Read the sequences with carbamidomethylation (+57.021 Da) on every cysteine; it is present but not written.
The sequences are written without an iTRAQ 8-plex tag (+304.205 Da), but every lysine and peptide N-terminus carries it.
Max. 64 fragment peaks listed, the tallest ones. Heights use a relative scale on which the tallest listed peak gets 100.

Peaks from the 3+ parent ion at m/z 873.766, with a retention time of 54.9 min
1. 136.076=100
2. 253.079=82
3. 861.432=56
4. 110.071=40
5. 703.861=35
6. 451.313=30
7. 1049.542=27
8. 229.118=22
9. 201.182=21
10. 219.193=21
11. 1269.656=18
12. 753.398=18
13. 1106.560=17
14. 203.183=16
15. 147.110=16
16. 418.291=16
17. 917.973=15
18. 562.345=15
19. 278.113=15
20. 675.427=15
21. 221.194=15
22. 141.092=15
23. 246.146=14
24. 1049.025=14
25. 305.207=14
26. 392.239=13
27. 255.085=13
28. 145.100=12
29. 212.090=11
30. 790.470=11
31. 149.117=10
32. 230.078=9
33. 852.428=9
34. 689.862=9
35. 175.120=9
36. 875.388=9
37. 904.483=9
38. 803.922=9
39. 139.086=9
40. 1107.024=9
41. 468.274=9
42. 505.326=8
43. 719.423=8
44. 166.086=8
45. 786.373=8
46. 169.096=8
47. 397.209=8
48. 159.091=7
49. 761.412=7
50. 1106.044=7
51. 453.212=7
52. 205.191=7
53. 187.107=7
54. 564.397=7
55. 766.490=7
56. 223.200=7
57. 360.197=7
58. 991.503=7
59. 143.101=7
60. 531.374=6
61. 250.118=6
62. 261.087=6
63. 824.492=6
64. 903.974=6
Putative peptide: SLGLTSADGYHVTDLFDNYNL (99%)
Mods: only the fixed ones
Theoretical neutral mass: 2618.2807 Da
Intensity explained: 45%
Backbone bonds with an ion: 14 of 20
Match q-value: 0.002
Taxon: Penaeus vannamei
Observed mass: 2618.276 Da
Assignments: {"Imm-H": 110.071, "Imm-Y": 136.076, "y2-17": 229.118, "int DN": 230.078, "y2": 246.146, "int NY-28": 250.118, "int NY": 278.113, "b1": 392.239, "b2": 505.326, "b3": 562.345, "b4": 675.427, "b11^2+": 703.861, "b12^2+": 753.398, "b13^2+": 803.922, "b14-18^2+": 852.428, "b14^2+": 861.432, "b15^2+": 917.973, "b16^2+": 991.503, "b17^2+": 1049.025, "b18^2+": 1106.044, "b10": 1269.656}

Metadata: Sample species: Penaeus vannamei. Sample details: material: hepatopancreas; treatment: white spot syndrome virus infection; time: 12 h post infection. Digestion enzyme: trypsin. The spectra were recorded on Q Exactive HF.